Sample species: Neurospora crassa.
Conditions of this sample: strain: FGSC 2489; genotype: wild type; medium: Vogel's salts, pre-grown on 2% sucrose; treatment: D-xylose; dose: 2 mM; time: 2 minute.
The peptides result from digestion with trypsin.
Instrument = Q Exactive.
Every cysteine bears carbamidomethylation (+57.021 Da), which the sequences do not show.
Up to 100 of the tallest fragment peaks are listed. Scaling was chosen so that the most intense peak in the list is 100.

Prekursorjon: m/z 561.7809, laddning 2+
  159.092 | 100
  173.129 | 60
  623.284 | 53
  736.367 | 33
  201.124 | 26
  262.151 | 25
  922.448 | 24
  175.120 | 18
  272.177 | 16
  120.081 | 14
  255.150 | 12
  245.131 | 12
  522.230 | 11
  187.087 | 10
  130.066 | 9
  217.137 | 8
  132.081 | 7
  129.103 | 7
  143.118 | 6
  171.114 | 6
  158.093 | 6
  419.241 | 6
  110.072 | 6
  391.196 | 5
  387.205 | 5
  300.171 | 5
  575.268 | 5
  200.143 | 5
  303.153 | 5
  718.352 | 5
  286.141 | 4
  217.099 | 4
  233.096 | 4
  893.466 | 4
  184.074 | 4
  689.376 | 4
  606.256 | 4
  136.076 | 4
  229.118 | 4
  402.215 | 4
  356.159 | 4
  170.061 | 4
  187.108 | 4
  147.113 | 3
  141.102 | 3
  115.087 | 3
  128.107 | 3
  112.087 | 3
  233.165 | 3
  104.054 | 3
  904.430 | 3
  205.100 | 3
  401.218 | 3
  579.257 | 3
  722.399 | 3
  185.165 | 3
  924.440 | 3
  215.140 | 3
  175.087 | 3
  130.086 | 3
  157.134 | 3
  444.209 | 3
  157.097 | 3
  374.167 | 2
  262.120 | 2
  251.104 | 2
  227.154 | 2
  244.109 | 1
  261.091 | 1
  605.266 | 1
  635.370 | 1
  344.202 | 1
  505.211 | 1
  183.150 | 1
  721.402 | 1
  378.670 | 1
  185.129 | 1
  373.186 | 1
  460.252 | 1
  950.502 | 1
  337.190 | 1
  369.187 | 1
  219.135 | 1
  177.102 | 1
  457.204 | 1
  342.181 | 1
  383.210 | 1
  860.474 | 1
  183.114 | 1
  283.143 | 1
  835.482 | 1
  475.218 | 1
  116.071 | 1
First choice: SLWLTMESR
How sure: very strong, 99%
Also possible: -
Mods: none; Theoretical neutral mass: 1121.5539 Da; Intensity explained: 65%; Species: Neurospora crassa
Ion assignments:
m/z 175.120: y(1) +R
m/z 262.151: y(2) +S
m/z 391.196: y(3) +E
m/z 522.230: y(4) +M
m/z 623.284: y(5) +T
m/z 736.367: y(6) +L
m/z 922.448: y(7) +W
m/z 201.124: b(2) +SL
m/z 387.205: b(3) +W
m/z 158.093: y(1)-NH3
m/z 373.186: y(3)-H2O
m/z 374.167: y(3)-NH3
m/z 505.211: y(4)-NH3
m/z 605.266: y(5)-H2O
m/z 606.256: y(5)-NH3
m/z 718.352: y(6)-H2O
m/z 904.430: y(7)-H2O
m/z 183.114: b(2)-H2O
m/z 369.187: b(3)-H2O
m/z 173.129: a(2)
m/z 205.100: internal TM-CO
m/z 215.140: internal LT
m/z 233.096: internal TM
m/z 261.091: internal ME
m/z 272.177: internal LW-CO
m/z 300.171: internal LW
m/z 383.210: internal WLT-H2O
m/z 401.218: internal WLT
m/z 104.054: Imm-M
m/z 112.087: Imm-R-NH3
m/z 159.092: Imm-W